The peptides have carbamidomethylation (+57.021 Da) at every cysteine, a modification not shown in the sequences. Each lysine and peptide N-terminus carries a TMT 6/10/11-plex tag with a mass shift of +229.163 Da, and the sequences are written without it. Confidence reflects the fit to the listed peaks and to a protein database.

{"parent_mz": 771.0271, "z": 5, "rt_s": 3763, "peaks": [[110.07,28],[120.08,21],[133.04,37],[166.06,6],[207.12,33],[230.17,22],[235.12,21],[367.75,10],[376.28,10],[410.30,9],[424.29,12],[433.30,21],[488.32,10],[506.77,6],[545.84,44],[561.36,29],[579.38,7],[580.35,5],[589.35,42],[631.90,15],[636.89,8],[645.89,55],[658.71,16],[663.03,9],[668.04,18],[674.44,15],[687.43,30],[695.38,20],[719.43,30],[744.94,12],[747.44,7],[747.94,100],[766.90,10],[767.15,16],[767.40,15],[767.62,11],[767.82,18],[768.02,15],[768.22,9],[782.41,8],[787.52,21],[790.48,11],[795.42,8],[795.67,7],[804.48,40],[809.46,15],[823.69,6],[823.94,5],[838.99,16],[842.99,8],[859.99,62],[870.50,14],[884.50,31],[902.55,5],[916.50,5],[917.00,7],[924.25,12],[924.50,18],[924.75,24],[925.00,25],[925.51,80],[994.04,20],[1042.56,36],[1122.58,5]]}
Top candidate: KFIQDSIFGLCPHMTEDNKDLIQGK
Match probability: 99%
Not ruled out: none found
Calculated monoisotopic mass: 3850.0933 Da
Mass error: +1.5 ppm
Intensity explained: 79%
Backbone bonds with an ion: 22 of 24
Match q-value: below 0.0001
Source protein: Protein disulfide-isomerase A3 (Pdia3, P27773)
Organism: Mus musculus
Interpreted peaks: y1 = 376.28, y2 = 433.30, y3 = 561.36, y4 = 674.44, y5 = 787.52, y6 = 902.55, y8^2 = 687.43, y9^2 = 744.94, y10^2 = 809.46, y11^2 = 859.99, y12^2 = 925.51, y13^2 = 994.04, y13^3 = 663.03, y14^2 = 1042.56, y14^3 = 695.38, y15^2 = 1122.58, b2^2 = 367.75, b3^2 = 424.29, b4^2 = 488.32, b5^2 = 545.84, b6^2 = 589.35, b7^2 = 645.89, b8^2 = 719.43, b9^2 = 747.94, b10^2 = 804.48, b11^2 = 884.50, b13^3 = 668.04, y12-H2O^2 = 916.50, y12-NH3^2 = 917.00, b6-H2O^2 = 580.35, b7-H2O^2 = 636.89, precursor-NH3^5 = 767.62, internal-PH-CO = 207.12, internal-PH = 235.12, Imm-H = 110.07, Imm-F = 120.08, Imm-C(cam) = 133.04, tag ion = 230.17, precursor-NH3^5 13C = 767.82, precursor-NH3^5 13C2 = 768.02, precursor-NH3^5 13C3 = 768.22

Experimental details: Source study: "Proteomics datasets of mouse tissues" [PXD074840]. Taxon: Mus musculus. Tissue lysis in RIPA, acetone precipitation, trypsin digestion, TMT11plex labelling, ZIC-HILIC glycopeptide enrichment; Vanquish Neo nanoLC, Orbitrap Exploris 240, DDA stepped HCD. Experimental condition: strain: C57BL/6N; sex: male and female mixed in TMT set. Cleaved with trypsin. Instrument and fragmentation method: Orbitrap Exploris 240, HCD.